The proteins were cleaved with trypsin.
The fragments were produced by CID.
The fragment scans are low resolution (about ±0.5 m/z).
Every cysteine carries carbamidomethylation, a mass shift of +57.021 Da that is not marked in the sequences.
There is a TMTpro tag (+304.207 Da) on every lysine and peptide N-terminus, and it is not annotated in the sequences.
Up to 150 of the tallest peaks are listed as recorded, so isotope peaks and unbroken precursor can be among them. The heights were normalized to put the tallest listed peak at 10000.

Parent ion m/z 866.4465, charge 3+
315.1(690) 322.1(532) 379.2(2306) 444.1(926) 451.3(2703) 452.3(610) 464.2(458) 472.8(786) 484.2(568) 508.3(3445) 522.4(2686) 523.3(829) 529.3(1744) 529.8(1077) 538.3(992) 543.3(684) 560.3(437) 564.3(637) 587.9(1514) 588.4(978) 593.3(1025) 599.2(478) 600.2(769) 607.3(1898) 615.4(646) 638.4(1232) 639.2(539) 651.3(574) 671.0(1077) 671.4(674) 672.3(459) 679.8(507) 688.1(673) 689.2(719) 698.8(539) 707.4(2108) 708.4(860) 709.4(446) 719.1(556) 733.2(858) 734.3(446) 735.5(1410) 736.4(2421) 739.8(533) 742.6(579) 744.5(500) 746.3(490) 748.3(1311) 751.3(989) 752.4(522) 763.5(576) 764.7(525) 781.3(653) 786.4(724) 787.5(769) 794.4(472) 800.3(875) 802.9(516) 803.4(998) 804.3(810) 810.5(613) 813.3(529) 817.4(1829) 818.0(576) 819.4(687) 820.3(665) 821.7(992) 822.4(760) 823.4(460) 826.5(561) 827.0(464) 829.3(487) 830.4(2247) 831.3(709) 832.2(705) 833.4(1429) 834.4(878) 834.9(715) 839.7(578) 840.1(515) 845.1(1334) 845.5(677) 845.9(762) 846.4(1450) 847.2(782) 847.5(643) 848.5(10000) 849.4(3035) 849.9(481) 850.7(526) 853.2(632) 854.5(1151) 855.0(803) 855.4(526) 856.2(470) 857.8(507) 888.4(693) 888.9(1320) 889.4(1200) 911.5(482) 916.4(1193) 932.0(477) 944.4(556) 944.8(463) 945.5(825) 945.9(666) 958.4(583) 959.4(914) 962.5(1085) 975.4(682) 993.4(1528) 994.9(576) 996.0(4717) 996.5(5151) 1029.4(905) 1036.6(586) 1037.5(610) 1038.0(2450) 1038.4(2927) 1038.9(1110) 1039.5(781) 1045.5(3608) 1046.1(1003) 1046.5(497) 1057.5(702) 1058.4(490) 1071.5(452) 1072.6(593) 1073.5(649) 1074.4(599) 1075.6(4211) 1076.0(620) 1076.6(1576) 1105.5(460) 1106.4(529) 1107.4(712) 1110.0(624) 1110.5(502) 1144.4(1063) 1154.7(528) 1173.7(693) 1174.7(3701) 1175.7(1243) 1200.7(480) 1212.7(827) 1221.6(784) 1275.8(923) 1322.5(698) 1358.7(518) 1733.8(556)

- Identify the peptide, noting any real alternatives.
  TLDNLTIVTTDLEQEVEGM(ox)R (prob. 0.98)

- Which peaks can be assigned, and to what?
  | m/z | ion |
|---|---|
| 322.1 | y2 |
| 379.2 | y3 |
| 508.3 | y4 |
| 607.3 | y5 |
| 736.4 | y6 |
| 993.4 | y8 |
| 1106.4 | y9 |
| 1221.6 | y10 |
| 1322.5 | y11 |
| 748.3 | b4 |
| 962.5 | b6 |
| 1075.6 | b7 |
| 538.3 | b7^2 |
| 1174.7 | b8 |
| 587.9 | b8^2 |
| 1275.8 | b9 |
| 803.4 | b12^2 |
| 996.0 | b15^2 |
| 1045.5 | b16^2 |
| 846.4 | y7-18 |
| 975.4 | y8-18 |
| 945.5 | b6-17 |
| 1358.7 | b10-18 |
| 847.2 | y7-18 isotope |
| 1175.7 | b8 isotope |

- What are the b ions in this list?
  b4, b6, b7, b8, b9, b12, b15 and b16.

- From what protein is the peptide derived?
  Keratin, type I cytoskeletal 23 (KRT23, Q9C075), residues 181 to 200.

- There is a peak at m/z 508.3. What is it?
  The ion y4 gives the peak at m/z 508.3; it corresponds to the last 4 residues (EGMR), charge 1+.

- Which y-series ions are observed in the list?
  y2, y3, y4, y5, y6, y8, y9, y10 and y11.